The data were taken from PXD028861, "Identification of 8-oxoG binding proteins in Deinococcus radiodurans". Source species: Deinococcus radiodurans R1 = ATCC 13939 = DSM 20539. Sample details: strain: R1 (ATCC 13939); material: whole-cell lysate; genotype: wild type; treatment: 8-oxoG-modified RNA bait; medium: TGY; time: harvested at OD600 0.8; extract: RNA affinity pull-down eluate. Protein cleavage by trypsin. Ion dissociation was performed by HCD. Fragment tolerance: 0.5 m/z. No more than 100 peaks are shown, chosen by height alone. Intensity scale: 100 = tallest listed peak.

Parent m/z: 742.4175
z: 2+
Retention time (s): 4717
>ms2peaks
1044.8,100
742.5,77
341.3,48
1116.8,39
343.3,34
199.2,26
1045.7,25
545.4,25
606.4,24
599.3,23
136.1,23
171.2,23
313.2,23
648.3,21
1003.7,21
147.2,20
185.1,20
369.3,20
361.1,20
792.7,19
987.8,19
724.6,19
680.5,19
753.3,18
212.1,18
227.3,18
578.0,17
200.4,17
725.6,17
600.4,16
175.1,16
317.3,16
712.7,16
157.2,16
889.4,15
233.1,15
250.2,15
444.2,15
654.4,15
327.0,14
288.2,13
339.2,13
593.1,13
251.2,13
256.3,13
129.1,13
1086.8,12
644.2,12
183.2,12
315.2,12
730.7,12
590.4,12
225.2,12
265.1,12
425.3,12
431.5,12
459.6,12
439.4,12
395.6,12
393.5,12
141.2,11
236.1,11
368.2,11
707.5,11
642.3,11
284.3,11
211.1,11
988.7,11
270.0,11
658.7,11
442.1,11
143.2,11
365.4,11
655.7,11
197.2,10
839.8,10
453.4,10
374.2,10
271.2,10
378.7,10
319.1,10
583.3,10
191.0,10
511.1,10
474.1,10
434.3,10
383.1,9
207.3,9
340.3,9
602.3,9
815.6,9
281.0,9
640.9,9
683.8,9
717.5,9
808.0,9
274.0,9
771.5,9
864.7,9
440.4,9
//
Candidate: VVAAVPGGGPYLDLR
Estimated confidence: high
Runners-up: none
Formula: C68H110N18O19; Precursor error: +0.7 ppm; Organism: Deinococcus radiodurans; Observed mass: 1482.820 Da; Order not fixed by the main ion series: P6-D13
Assigned peaks:
175.1  y1+
288.2  y2+
1044.8  y10+
199.2  b2+
341.3  b4+
171.2  a2+
313.2  a4+
136.1  imm(Y)
1045.7  y10+ iso1